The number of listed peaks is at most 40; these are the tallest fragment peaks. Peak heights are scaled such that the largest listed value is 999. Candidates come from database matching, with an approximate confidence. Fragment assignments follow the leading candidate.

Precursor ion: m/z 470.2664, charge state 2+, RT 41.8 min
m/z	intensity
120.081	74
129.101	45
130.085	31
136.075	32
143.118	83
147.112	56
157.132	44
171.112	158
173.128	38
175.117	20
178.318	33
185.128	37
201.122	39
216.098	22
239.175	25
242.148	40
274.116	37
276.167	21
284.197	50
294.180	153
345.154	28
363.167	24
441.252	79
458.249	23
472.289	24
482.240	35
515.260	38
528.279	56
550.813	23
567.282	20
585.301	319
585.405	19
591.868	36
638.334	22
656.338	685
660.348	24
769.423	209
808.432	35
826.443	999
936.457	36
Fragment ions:
F immonium 120.081
y(1)-H2O 129.101
y(1)-NH3 130.085
a(2) 143.118
y(1) 147.112
internal IA-CO 157.132
b(2) 171.112
internal IA 185.128
internal AGS 216.098
internal GIA 242.148
b(3) 284.197
y(2) 294.180
internal AGSF 363.167
y(3) 441.252
y(4) 528.279
y(5) 585.301
y(6)-H2O 638.334
y(6) 656.338
y(7) 769.423
y(8)-H2O 808.432
y(8) 826.443
Candidate: IGIAGSFFK, 0.99
PTMs: none | Chemical formula: C46H70N10O11 | Calculated monoisotopic mass: 938.5226 Da | Intensity explained: 85% | Bonds covered: 8 of 8 | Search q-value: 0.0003 | Residues whose order the peaks leave open: none

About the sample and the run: enzyme=trypsin. The peptide ions were fragmented by HCD; the mass spectrometer was LTQ Orbitrap Elite.